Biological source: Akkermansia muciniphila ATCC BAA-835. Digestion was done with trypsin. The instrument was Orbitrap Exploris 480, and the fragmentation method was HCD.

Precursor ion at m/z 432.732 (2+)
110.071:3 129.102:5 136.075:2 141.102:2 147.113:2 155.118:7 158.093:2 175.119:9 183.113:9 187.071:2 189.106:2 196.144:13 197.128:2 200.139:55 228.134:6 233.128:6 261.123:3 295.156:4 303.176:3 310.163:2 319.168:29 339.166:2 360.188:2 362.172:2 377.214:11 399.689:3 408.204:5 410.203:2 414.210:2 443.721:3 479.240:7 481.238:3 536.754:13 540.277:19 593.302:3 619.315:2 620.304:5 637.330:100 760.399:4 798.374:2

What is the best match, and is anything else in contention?
NLPYTTR
ID confidence: 99%

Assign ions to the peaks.
y5 637.330; a2 200.139; y5++ 319.168; y4 540.277; y3 377.214; y1 175.119; b2 228.134; internal PY-CO 233.128; y5-NH3 620.304; internal PY 261.123; y5-H2O++ 310.163; y5-H2O 619.315; y3-NH3 360.188; y1-NH3 158.093; imm(Y) 136.075; internal PYT 362.172

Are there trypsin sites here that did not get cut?
There are none.